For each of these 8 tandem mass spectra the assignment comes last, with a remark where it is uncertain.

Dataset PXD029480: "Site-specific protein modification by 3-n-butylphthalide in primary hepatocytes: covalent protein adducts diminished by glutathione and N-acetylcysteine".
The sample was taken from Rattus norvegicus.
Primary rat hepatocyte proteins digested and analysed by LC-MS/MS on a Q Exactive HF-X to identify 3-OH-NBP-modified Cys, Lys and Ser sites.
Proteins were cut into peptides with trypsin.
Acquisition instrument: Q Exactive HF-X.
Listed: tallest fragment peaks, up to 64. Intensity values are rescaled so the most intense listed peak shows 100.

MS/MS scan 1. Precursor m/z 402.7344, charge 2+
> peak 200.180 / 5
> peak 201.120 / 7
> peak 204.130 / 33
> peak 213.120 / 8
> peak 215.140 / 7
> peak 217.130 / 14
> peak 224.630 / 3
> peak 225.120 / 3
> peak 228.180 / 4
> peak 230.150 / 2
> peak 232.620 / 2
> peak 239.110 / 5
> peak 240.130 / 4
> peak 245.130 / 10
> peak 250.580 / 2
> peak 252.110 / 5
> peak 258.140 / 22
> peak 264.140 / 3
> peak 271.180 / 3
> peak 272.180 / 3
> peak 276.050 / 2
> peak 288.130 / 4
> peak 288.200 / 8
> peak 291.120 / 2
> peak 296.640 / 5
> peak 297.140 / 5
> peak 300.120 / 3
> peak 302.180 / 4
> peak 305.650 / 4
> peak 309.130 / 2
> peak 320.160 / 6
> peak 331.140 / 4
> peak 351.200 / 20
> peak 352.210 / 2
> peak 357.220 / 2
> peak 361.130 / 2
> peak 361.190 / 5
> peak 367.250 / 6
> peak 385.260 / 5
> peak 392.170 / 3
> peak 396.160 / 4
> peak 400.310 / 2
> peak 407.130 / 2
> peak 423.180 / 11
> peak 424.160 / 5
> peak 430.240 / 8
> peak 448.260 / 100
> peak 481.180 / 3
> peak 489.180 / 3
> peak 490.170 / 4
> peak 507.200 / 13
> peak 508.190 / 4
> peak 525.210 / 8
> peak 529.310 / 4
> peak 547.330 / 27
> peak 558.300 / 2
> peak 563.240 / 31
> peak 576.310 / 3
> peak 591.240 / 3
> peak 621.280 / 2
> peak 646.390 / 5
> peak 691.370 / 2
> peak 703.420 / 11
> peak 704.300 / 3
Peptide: TGVVPFGK
Certainty: highly likely
Calculated monoisotopic mass: 803.4541 Da; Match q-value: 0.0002
Annotation: y4(2+) = 224.630, a3 = 230.150, b3-18 = 240.130, b3 = 258.140, y3 = 351.200, y7(2+) = 352.210, b4 = 357.220, y4 = 448.260, y5 = 547.330, y6 = 646.390, y7 = 703.420

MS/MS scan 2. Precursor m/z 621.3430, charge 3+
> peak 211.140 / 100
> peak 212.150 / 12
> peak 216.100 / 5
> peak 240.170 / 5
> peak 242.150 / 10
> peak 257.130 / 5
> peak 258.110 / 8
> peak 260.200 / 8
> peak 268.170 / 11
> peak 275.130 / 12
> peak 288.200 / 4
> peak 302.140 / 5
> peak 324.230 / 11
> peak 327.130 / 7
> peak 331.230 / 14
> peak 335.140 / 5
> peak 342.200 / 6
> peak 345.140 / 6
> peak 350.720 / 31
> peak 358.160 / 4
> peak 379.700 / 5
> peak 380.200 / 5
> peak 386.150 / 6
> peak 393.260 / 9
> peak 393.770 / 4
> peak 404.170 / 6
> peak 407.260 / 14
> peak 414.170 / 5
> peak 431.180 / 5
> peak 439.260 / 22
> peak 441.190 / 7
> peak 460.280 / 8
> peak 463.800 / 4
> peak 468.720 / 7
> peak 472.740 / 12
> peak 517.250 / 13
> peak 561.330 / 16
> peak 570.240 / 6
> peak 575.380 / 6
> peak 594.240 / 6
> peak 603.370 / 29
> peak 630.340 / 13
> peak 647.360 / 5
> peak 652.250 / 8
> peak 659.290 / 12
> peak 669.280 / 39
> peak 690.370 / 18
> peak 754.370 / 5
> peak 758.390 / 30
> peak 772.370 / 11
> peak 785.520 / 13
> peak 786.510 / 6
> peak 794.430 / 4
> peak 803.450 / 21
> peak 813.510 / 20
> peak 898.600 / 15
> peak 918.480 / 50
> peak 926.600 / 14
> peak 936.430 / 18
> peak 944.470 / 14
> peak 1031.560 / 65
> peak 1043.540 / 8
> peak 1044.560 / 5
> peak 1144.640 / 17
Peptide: HRIPVPILPGLPMNNHG
Certainty: about even
Annotation: int(PIL) = 324.230, y6(2+) = 335.140, b6-17(2+) = 342.200, b6(2+) = 350.720, b7(2+) = 407.260, y4 = 441.190, b8(2+) = 463.800, y9(2+) = 468.720, a5 = 575.380, b5 = 603.370, y12(2+) = 630.340, y6-17 = 652.250, y6 = 669.280, a7 = 785.520, b7 = 813.510, a8 = 898.600, b8 = 926.600, y9 = 936.430

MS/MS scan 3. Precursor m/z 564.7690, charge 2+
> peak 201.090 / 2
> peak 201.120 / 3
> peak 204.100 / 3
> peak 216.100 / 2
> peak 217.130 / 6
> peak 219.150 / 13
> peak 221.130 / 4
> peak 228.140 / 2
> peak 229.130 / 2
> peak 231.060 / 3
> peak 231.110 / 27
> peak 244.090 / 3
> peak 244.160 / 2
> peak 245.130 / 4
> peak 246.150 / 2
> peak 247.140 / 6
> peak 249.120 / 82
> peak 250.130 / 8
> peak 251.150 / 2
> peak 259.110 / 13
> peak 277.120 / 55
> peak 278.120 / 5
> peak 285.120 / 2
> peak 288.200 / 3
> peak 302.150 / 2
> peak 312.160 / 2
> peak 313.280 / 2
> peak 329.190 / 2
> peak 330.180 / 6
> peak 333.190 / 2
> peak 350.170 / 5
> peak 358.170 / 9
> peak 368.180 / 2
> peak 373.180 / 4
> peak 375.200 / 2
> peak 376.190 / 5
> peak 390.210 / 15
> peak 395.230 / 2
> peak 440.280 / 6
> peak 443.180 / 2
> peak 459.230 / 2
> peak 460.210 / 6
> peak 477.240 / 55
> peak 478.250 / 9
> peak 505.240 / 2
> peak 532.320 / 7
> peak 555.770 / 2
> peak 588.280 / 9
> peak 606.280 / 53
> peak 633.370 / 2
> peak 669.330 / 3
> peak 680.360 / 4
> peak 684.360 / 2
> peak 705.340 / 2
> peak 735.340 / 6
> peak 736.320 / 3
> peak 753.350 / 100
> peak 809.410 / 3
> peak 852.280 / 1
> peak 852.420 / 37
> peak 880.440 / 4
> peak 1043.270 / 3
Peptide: EFVFESGSAR
Certainty: almost certain
Calculated monoisotopic mass: 1127.5247 Da; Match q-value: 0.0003; Protein: Mannosyl-oligosaccharide glucosidase (Mogs, O88941)
Annotation: int(GSA) = 216.100, y2-17 = 229.130, a2 = 249.120, b2-18 = 259.110, b2 = 277.120, y3 = 333.190, b3-18 = 358.170, y7-18(2+) = 368.180, y4-17 = 373.180, b3 = 376.190, y4 = 390.210, y5-18 = 459.230, y5-17 = 460.210, y5 = 477.240, b4-18 = 505.240, precursor-18(2+) = 555.770, y6-18 = 588.280, y6 = 606.280, y7-18 = 735.340, y7-17 = 736.320, y7 = 753.350, y8 = 852.420

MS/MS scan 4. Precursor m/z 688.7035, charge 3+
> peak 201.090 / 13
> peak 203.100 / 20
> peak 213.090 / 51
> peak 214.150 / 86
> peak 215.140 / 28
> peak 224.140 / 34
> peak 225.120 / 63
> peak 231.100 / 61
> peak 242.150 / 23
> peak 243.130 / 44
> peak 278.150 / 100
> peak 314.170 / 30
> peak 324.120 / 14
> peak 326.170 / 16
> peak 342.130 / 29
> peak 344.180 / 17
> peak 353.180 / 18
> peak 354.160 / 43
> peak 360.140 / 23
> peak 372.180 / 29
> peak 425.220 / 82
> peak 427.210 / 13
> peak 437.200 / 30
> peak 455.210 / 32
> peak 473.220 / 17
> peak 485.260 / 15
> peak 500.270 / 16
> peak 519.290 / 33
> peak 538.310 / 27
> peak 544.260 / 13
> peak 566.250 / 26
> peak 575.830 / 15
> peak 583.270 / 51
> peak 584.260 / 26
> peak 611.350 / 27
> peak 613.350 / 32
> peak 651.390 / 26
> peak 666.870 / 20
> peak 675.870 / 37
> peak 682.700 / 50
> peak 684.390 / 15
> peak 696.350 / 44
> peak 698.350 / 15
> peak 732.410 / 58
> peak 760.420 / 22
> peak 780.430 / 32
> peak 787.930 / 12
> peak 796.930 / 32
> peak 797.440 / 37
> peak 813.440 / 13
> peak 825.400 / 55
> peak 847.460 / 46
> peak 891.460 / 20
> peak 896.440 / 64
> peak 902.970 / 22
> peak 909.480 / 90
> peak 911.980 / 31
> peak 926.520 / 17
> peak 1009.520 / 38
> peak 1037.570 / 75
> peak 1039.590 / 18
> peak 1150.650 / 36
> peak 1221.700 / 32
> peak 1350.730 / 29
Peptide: QLETEIEALKEELLFMK
Certainty: almost certain
Calculated monoisotopic mass: 2063.0860 Da; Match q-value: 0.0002; Protein: Keratin, type I cytoskeletal 18 (Krt18, Q5BJY9)
Annotation: b2-18 = 224.140, b2-17 = 225.120, b2 = 242.150, y2 = 278.150, int(IEA) = 314.170, int(LET-18) = 326.170, int(ETE-18) = 342.130, int(LET) = 344.180, b3-18 = 353.180, b3-17 = 354.160, int(ETE) = 360.140, y3 = 425.220, b4-17 = 455.210, int(EELL) = 485.260, int(LKEE) = 500.270, y8(2+) = 519.290, y4 = 538.310, y9(2+) = 575.830, b5-18 = 583.270, b5-17 = 584.260, y10(2+) = 611.350, y5 = 651.390, y11-18(2+) = 666.870, y11(2+) = 675.870, precursor-18(3+) = 682.700, b6-18 = 696.350, b12-18(2+) = 698.350, y12(2+) = 732.410, y6 = 780.430, y13-18(2+) = 787.930, y13(2+) = 796.930, b7-18 = 825.400, y14(2+) = 847.460, y7-18 = 891.460, b8-18 = 896.440, y15-18(2+) = 902.970, y7 = 909.480, y15(2+) = 911.980, b9-18 = 1009.520, y8 = 1037.570, y9 = 1150.650, y10 = 1221.700, y11 = 1350.730

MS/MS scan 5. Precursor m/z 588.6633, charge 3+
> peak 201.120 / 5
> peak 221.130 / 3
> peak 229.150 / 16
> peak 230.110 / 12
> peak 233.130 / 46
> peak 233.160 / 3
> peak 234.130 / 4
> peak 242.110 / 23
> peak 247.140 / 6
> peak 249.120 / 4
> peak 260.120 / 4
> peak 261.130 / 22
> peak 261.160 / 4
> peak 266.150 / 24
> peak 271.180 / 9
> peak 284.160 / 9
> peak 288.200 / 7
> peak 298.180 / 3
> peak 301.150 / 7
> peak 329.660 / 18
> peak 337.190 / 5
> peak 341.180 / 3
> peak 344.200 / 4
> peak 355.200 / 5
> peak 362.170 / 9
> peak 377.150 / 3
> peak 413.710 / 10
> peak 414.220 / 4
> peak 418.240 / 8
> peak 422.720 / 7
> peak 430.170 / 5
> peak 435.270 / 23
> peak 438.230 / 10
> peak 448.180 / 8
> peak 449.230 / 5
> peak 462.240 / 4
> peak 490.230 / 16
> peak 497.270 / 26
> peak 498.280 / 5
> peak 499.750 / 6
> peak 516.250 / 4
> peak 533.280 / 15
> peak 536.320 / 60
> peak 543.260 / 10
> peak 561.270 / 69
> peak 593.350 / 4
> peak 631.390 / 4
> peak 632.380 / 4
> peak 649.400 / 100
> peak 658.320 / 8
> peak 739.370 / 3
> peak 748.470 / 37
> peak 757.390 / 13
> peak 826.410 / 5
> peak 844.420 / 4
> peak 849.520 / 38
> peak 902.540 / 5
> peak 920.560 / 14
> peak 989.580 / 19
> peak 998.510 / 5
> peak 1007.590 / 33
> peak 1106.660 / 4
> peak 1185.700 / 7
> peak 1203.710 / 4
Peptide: M[+15.9949]ITGAAPVSATVLTFLR
Certainty: almost certain
Calculated monoisotopic mass: 1762.9651 Da; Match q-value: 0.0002; Protein: Long-chain-fatty-acid--CoA ligase 1 (Acsl1, P18163)
Annotation: a2 = 233.130, b2 = 261.130, int(FL) = 261.160, int(PVS-18) = 266.150, y2-17 = 271.180, int(PVS) = 284.160, y2 = 288.200, int(TGAA) = 301.150, b4-64 = 355.200, b3 = 362.170, y3-17 = 418.240, y3 = 435.270, a5 = 462.240, b5 = 490.230, b6-64 = 497.270, y4 = 536.320, b6-18 = 543.260, b6 = 561.270, y11-18(2+) = 593.350, y5-18 = 631.390, y5-17 = 632.380, y5 = 649.400, b7 = 658.320, b8-18 = 739.370, y6 = 748.470, b8 = 757.390, b9-18 = 826.410, b9 = 844.420, y7 = 849.520, y8-18 = 902.540, y8 = 920.560, y9-18 = 989.580, b11-18 = 998.510, y9 = 1007.590, y10 = 1106.660, y11-18 = 1185.700, y11 = 1203.710

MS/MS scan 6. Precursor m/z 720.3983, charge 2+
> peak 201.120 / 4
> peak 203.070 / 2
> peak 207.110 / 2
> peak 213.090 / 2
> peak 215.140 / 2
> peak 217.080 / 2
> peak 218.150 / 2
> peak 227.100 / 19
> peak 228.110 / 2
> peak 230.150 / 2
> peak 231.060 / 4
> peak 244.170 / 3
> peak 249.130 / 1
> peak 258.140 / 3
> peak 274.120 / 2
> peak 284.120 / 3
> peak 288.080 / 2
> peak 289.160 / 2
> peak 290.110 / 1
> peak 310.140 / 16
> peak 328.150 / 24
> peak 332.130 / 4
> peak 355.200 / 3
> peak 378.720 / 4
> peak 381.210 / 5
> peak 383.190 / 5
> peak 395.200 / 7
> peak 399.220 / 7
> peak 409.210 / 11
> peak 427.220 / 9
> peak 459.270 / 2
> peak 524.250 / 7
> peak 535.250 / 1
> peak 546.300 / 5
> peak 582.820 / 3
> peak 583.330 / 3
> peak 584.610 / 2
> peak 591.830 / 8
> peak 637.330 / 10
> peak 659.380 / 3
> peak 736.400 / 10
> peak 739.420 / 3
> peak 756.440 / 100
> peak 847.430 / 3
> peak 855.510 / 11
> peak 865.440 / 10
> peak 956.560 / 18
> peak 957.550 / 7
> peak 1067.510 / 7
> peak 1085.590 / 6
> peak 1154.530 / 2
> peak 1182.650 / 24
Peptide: SGIPETVPLSAVNR
Certainty: almost certain
Calculated monoisotopic mass: 1438.7780 Da; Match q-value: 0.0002
Annotation: a3 = 230.150, b3 = 258.140, y2 = 289.160, int(PET-18) = 310.140, int(PET) = 328.150, b4 = 355.200, y7(2+) = 378.720, int(PETV) = 427.220, y4 = 459.270, y5 = 546.300, y11-18(2+) = 582.820, y11(2+) = 591.830, y6 = 659.380, y7-17 = 739.420, y7 = 756.440, y8 = 855.510, y9 = 956.560, y10 = 1085.590, y11 = 1182.650

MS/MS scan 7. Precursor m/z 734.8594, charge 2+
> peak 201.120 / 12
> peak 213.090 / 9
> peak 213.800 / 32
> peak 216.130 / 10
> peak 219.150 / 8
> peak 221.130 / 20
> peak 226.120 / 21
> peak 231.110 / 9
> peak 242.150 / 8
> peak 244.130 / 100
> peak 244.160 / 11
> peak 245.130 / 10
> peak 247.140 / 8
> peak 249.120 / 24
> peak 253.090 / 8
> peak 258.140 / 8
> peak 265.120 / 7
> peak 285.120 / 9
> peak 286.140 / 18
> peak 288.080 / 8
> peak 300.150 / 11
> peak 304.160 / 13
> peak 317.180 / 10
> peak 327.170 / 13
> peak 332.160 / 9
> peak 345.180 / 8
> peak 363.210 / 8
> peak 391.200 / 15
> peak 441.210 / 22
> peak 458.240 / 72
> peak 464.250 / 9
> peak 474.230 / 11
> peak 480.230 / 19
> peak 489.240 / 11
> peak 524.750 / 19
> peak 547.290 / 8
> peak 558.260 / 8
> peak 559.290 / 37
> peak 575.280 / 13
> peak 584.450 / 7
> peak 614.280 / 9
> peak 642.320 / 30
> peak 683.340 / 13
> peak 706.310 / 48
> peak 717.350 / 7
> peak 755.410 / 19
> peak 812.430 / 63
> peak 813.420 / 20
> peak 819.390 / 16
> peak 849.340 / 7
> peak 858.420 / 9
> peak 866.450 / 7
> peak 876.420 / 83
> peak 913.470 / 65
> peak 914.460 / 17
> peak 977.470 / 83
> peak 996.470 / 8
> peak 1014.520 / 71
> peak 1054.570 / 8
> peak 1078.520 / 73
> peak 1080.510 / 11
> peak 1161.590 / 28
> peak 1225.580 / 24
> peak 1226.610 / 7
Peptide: SGVFTTGIM[+15.9949]TPGER
Certainty: almost certain
Calculated monoisotopic mass: 1467.7028 Da; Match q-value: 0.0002; Protein: Mitochondrial carnitine/acylcarnitine carrier protein (Slc25a20, P97521)
Annotation: a3 = 216.130, b3-18 = 226.120, b3 = 244.130, y2 = 304.160, b4 = 391.200, y4-17 = 441.210, y4 = 458.240, b5-18 = 474.230, y9-18(2+) = 480.230, y9(2+) = 489.240, y5 = 559.290, b6-18 = 575.280, y6-64 = 642.320, y6 = 706.310, y8-64 = 812.430, y7 = 819.390, y8-18 = 858.420, y8 = 876.420, y9-64 = 913.470, y9 = 977.470, y10-64 = 1014.520, y10 = 1078.520, y11-64 = 1161.590, y11 = 1225.580

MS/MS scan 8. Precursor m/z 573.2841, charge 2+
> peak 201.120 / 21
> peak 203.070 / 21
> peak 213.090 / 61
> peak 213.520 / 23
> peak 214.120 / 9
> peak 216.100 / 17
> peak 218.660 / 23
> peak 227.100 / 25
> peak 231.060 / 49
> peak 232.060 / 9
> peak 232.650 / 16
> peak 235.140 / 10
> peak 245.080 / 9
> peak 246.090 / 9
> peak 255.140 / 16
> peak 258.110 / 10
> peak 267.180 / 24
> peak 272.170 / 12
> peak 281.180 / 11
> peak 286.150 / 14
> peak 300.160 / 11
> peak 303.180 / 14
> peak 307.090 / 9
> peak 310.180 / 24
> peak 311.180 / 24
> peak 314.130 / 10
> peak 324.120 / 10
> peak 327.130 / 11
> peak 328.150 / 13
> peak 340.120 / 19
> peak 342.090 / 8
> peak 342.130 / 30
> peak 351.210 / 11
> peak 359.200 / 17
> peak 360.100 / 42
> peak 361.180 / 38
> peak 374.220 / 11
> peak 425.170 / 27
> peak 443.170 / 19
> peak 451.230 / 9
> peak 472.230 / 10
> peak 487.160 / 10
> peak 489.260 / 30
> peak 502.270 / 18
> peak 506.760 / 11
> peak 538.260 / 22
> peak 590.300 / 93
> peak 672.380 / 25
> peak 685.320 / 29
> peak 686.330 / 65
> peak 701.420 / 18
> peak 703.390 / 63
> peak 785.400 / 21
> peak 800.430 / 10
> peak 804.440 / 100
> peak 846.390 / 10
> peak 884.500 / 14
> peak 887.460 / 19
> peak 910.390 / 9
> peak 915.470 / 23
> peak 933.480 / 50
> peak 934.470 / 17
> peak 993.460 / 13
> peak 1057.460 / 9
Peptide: DPETITWQR
Certainty: almost certain
Calculated monoisotopic mass: 1144.5513 Da; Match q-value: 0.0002
Annotation: b2 = 213.090, y2-17 = 286.150, y2 = 303.180, a3 = 314.130, b3-18 = 324.120, int(PET) = 328.150, b3 = 342.130, b4-18 = 425.170, b4 = 443.170, y3-17 = 472.230, y3 = 489.260, int(TITW) = 502.270, y8-18(2+) = 506.760, b5-18 = 538.260, y4 = 590.300, y5 = 703.390, y6 = 804.440, y7-18 = 915.470, y7 = 933.480